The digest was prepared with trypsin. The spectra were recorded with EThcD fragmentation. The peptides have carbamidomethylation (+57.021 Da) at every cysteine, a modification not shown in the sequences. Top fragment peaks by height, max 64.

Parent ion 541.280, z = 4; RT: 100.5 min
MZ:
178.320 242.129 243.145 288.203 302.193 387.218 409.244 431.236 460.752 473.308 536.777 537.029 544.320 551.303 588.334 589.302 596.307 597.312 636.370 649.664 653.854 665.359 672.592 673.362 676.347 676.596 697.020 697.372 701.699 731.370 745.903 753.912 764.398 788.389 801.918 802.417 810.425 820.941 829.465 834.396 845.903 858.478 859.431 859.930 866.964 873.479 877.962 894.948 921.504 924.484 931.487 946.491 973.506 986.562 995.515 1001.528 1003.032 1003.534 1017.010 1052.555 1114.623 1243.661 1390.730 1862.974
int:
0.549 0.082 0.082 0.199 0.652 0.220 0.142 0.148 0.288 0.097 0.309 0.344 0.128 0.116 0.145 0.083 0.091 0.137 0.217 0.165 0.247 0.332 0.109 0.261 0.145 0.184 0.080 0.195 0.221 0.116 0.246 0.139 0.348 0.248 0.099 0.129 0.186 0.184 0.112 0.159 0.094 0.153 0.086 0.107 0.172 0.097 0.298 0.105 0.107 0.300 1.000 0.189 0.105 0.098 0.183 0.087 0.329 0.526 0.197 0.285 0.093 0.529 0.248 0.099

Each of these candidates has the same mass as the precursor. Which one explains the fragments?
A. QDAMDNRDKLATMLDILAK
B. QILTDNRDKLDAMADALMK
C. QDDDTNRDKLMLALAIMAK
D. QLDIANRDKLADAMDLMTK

Option B, QILTDNRDKLDAMADALMK. How many b, y, c and z ions match? 2 for A, 14 for B, 2 for C and 2 for D.

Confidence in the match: secure, 99%
Annotated peaks:
834.396,z8
731.370,z13 2+
788.389,z14 2+
845.903,z15 2+
473.308,c4
588.334,c5
858.478,c7
973.506,c8
551.303,c9 2+
665.359,c11 2+
801.918,c14 2+
859.431,c15 2+
894.948,c16 2+
1017.010,c18 2+
536.777,parent-H2O 4+
537.029,parent-H2O 4+ 13C
802.417,c14 2+ 13C
859.930,c15 2+ 13C